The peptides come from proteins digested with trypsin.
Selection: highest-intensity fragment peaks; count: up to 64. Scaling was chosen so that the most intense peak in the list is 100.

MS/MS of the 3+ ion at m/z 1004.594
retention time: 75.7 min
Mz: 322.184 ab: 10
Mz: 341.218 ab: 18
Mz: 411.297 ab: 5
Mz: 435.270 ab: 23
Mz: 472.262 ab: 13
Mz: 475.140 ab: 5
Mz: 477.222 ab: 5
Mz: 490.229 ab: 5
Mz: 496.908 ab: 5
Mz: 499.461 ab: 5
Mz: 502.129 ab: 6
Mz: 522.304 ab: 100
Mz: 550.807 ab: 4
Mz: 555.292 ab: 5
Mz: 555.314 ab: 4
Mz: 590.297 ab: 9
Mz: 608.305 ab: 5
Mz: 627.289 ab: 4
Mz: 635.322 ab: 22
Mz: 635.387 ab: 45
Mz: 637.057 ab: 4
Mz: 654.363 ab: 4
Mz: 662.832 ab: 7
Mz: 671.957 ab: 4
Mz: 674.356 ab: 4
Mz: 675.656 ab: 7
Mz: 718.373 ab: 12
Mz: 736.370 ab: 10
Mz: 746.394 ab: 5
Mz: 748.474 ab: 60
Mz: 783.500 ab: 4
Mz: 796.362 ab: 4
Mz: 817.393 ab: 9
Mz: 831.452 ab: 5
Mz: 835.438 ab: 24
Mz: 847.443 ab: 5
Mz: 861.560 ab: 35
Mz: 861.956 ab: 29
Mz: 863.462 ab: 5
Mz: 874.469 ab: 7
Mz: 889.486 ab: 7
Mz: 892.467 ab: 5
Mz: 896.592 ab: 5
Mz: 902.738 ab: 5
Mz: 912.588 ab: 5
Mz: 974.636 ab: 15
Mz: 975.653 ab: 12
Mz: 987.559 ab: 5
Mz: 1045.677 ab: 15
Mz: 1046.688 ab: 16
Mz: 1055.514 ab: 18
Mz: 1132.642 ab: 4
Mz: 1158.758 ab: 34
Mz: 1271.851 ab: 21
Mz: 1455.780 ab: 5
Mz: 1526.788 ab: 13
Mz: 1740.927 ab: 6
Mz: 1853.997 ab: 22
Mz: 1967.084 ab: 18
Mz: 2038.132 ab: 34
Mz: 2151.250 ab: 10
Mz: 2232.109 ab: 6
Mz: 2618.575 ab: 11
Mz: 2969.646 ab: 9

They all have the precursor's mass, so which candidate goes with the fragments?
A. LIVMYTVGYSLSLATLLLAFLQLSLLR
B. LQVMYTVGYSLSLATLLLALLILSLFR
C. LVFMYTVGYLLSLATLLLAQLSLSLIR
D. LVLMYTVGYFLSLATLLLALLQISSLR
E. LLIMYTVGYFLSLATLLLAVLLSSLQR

Choose B, LQVMYTVGYSLSLATLLLALLILSLFR. The b and y ion matches total 0 for A, 24 for B, 0 for C, 0 for D and 0 for E.

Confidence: very strong, 99%
Peak assignments:
y2	322.184
b3	341.218
LLLA internal	411.297
y3	435.270
b4	472.262
y4	522.304
b5	635.322
y5	635.387
b6-H2O	718.373
b6	736.370
y6	748.474
b7	835.438
y7	861.560
b8	892.467
y8	974.636
y9	1045.677
y9 13C	1046.688
b9	1055.514
y10	1158.758
y11	1271.851
b13	1455.780
b14	1526.788
b16	1740.927
b17	1853.997
b18	1967.084
b19	2038.132
b20	2151.250